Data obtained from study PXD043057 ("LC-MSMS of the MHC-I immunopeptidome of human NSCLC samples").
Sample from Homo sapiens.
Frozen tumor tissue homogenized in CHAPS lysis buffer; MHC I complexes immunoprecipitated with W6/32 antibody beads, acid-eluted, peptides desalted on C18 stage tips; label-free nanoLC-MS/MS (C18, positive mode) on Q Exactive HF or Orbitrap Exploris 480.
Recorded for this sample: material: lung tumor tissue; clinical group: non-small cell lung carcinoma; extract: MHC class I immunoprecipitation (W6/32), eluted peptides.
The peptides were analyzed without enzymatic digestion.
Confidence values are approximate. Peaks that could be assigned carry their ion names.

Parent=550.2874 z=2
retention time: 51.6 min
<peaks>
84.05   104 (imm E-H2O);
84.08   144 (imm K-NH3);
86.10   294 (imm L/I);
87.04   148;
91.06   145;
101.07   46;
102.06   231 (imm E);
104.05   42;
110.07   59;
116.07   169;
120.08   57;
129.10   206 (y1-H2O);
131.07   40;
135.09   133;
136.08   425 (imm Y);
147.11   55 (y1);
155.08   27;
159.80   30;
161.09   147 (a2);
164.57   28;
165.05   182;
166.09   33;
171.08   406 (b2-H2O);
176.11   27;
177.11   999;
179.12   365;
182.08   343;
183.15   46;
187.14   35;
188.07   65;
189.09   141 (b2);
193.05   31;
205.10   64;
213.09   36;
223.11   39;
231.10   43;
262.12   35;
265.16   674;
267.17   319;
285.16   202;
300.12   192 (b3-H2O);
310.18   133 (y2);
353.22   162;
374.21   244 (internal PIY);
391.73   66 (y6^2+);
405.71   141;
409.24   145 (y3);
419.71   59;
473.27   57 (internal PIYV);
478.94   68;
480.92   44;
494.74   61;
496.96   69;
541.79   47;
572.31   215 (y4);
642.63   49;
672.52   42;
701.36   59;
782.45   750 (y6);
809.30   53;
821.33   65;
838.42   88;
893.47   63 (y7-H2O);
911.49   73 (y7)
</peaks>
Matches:
1) STEPIYVYK | 0.99
Modifications: none
Elemental formula: C52H78N10O16
Error: +0.5 ppm
Bonds covered: 6 of 8
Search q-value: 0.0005
Precursor neutral mass: 1098.560 Da